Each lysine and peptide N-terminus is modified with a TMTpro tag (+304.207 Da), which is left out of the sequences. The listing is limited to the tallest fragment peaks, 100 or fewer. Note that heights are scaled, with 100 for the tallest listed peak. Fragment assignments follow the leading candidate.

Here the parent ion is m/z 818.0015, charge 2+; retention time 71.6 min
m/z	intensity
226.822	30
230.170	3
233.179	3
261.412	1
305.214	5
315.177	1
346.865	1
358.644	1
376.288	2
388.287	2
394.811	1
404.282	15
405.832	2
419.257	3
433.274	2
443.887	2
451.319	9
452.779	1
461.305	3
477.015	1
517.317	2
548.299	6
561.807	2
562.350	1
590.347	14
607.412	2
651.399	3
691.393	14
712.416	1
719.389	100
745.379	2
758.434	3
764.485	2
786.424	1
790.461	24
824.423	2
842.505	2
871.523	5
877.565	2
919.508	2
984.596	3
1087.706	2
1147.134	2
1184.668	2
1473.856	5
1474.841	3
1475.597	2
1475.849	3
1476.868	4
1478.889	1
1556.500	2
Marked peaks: {"305.214": "tag ion", "419.257": "b1", "451.319": "y1", "548.299": "b2", "562.350": "y2-H2O", "651.399": "y3", "758.434": "b4", "764.485": "y4", "871.523": "b5", "877.565": "y5", "984.596": "b6", "1087.706": "y7", "1184.668": "b8"}
Top hit: NEPLLLAEK
Confidence in the match: 90%
Modified residues: only the fixed ones
Elemental formula: C62[13C]14H129N13[15N]4O21
Error: -1.0 ppm
Intensity explained: 16%
Bonds covered: 6 of 8
Taxon: Bdellovibrio bacteriovorus

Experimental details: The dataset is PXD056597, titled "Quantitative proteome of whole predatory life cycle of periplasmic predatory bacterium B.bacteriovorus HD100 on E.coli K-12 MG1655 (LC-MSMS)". The material is from Bdellovibrio bacteriovorus HD100. Sample conditions: strain: HD100 and K-12 MG1655; material: cell pellet; genotype: wild type; medium: Ca/HEPES buffer. Enzymatic digestion was performed using trypsin. The instrument used was Orbitrap Fusion Lumos.